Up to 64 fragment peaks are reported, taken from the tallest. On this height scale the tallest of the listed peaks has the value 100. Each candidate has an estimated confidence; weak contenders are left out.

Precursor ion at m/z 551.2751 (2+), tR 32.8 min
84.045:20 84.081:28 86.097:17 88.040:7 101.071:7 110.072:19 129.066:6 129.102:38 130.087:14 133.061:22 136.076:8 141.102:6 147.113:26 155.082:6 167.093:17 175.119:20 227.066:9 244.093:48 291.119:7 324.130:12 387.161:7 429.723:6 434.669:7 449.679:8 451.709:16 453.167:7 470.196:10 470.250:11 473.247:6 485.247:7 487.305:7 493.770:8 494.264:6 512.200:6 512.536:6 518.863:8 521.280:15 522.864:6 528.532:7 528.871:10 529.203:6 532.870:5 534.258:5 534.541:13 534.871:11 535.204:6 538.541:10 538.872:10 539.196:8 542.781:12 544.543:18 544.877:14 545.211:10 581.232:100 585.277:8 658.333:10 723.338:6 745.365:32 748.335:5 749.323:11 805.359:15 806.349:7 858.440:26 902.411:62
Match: DQISHC[+71.0371]TVK
Confidence: 99%
Chemical formula: C45H76N14O16S
Bonds covered: 5 of 8
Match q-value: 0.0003
Species: Homo sapiens
Measured neutral mass: 1100.536 Da
Order not fixed by the main ion series: D1-Q2, C6-V8
Labelled peaks:
ion	m/z
Q-NH3 immonium	84.045
K-NH3 immonium	84.081
L/I immonium	86.097
a1	88.040
Q immonium	101.071
H immonium	110.072
y1-H2O	129.102
y1-NH3	130.087
y1	147.113
b2-NH3	227.066
b2	244.093
y7++	429.723
y8-NH3++	485.247
y4	521.280
y5	658.333
y6	745.365
y7	858.440

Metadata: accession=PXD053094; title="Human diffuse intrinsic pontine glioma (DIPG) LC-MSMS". The sample under study is from Homo sapiens. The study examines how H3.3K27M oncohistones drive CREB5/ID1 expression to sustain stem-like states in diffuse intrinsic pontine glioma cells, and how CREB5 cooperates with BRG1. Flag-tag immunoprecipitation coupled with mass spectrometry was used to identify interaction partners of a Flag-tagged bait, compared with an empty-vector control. Experimental condition: material: anti-Flag immunoprecipitate from whole-cell lysate; extract: Flag affinity pull-down, SDS-PAGE gel bands. The sample was digested using trypsin. Fragment spectra were generated by HCD and measured on Q Exactive HF.